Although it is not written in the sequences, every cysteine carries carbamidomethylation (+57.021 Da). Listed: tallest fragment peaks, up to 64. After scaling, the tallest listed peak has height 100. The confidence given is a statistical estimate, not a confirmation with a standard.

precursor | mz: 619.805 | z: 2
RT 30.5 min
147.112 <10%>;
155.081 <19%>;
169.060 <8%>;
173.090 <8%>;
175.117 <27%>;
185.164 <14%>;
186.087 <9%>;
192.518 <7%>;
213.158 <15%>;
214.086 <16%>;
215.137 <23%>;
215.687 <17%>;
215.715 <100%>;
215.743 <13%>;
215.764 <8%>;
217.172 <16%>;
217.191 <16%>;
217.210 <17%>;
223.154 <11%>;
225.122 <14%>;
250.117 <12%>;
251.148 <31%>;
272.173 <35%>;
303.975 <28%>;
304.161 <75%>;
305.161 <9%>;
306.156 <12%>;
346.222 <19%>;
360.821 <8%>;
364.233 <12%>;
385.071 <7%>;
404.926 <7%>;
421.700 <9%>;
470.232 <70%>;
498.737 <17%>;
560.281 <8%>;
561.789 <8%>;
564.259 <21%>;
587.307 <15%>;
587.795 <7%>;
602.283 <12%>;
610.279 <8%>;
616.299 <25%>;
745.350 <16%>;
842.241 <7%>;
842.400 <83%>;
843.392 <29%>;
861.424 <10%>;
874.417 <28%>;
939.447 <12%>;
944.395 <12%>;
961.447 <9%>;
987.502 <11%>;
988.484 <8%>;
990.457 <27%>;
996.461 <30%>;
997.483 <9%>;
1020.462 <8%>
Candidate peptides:
1) ELGPPESQEPR (confidence 99%)
Formula: C52H83N15O20
Theoretical neutral mass: 1237.5939 Da
Explained intensity: 32%
Backbone bonds with an ion: 7 of 10
Protein's organism: Bos taurus
Observed mass: 1237.595 Da
Peaks accounted for: 175.117 (y1); 272.173 (y2); 616.299 (y5); 745.350 (y6); 842.400 (y7); 421.700 (y7²⁺); 939.447 (y8); 470.232 (y8²⁺); 996.461 (y9); 498.737 (y9²⁺); 225.122 (b2-H2O); 215.137 (a2)

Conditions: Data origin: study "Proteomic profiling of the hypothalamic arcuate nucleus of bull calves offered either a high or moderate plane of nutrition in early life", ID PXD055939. The sample was sourced from Bos taurus. The proteins were cleaved with trypsin. Mass spectrometer Q Exactive HF, fragmentation HCD.